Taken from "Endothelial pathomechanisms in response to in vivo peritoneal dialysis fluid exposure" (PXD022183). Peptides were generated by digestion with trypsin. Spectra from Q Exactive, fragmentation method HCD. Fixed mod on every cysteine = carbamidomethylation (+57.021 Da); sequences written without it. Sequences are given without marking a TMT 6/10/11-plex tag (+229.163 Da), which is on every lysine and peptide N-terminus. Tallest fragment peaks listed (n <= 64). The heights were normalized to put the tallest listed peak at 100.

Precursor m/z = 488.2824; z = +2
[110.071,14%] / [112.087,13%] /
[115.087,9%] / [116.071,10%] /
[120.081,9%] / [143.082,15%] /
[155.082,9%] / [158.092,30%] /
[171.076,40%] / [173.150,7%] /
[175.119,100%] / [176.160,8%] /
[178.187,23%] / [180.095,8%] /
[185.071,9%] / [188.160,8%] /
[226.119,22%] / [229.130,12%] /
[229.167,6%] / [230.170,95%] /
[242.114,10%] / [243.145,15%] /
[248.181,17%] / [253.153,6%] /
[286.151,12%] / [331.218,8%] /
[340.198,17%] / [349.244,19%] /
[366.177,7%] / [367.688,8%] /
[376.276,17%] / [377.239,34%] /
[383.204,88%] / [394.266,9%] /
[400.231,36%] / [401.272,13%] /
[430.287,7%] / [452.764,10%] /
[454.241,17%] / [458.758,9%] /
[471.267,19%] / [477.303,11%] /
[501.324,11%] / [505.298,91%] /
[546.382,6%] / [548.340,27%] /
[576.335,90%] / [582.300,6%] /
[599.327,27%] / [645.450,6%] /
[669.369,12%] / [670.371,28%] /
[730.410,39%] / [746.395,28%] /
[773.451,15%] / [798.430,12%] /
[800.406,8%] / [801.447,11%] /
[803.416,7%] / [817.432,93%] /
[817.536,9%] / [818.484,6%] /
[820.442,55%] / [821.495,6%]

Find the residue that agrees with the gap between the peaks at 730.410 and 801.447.
Measured gap 71.037 versus residue mass 71.037: a match to alanine (A).

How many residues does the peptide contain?
Number of residues: 7.

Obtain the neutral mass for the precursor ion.
Applying (m/z − 1.00728) × 2 yields 974.550 Da.

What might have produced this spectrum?
  FQAPGAR	98%

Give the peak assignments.
- 175.119: y1
- 400.231: y4
- 471.267: y5
- 599.327: y6
- 377.239: b1
- 505.298: b2
- 576.335: b3
- 730.410: b5
- 801.447: b6
- 158.092: y1-NH3
- 229.130: y2-NH3
- 286.151: y3-NH3
- 383.204: y4-NH3
- 454.241: y5-NH3
- 582.300: y6-NH3
- 349.244: a1
- 477.303: a2
- 548.340: a3
- 773.451: a6
- 155.082: internal PG
- 226.119: internal APG
- 112.087: immonium R-NH3
- 120.081: immonium F
- 230.170: intact tag

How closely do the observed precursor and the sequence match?
The calculated value is m/z 488.2823, and the resulting error is +0.2 ppm.

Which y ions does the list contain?
y1, y4, y5 and y6.

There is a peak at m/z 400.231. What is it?
At m/z 400.231 the ion is y4, which denotes the last 4 residues (PGAR), charge 1+.

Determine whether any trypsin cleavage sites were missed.
It has none.